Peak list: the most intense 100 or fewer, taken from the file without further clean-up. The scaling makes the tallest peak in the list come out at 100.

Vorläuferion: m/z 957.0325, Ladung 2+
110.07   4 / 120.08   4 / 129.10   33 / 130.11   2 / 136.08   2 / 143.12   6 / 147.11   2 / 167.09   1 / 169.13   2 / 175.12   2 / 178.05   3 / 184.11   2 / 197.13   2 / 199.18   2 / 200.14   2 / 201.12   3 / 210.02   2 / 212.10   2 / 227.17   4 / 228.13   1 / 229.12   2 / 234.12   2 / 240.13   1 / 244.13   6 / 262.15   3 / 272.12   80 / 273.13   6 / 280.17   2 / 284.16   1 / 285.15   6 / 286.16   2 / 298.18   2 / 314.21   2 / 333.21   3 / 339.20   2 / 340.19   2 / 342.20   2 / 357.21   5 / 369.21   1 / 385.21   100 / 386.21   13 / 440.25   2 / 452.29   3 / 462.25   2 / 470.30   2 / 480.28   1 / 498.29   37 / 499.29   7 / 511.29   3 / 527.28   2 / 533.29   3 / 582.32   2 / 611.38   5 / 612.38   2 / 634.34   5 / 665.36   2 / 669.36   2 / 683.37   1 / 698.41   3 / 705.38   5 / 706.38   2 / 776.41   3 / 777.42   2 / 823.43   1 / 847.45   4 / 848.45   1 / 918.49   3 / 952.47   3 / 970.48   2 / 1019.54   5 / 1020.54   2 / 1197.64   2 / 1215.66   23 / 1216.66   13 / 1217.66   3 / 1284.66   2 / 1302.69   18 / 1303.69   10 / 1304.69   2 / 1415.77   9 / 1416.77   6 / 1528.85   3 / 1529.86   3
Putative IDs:
  (cam)-VDLLLSPVTAAAATAESVK [75%]
Neutral mass: 1912.050 Da
Annotated peaks: 385.21 = b3; 272.12 = b2; 498.29 = b4; 129.10 = a1; 1215.66 = y13; 1302.69 = y14; 386.21 = b3 iso1; 1216.66 = y13 iso1; 1303.69 = y14 iso1; 1415.77 = y15; 499.29 = b4 iso1; 273.13 = b2 iso1; 244.13 = a2; 285.15 = int. AAAA; 1416.77 = y15 iso1; 611.38 = b5; 634.34 = y6; 705.38 = y7; 1019.54 = y11; 357.21 = a3; 227.17 = int. LL; 847.45 = y9; 776.41 = y8; 201.12 = int. LS; 918.49 = y10; 1528.85 = y16; 1217.66 = y13 iso2; 533.29 = y5; 511.29 = int. PVTAAA; 1529.86 = y16 iso1; 698.41 = b6; 333.21 = y3; 470.30 = a4; 197.13 = int. PV; 1304.69 = y14 iso2; 229.12 = int. DL; 286.16 = int. AAAA iso1; 706.38 = y7 iso1; 314.21 = int. LLS; 612.38 = b5 iso1; 342.20 = int. DLL; 440.25 = int. PVTAA; 1020.54 = y11 iso1; 462.25 = y4; 130.11 = a1 iso1; 777.42 = y8 iso1; 1197.64 = y13-H2O; 169.13 = int. PV-CO; 147.11 = y1; 298.18 = int. LSP; 280.17 = int. LSP-H2O; 199.18 = int. LL-CO; 848.45 = y9 iso1; 369.21 = int. PVTA; 480.28 = b4-H2O; 284.16 = int. SPV

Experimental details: Material from Macrostomum lignano was analysed. Conditions of this sample: strain: DV1; material: adhesive footprints. Peptides were produced with trypsin as the protease. Acquisition: HCD on Q Exactive.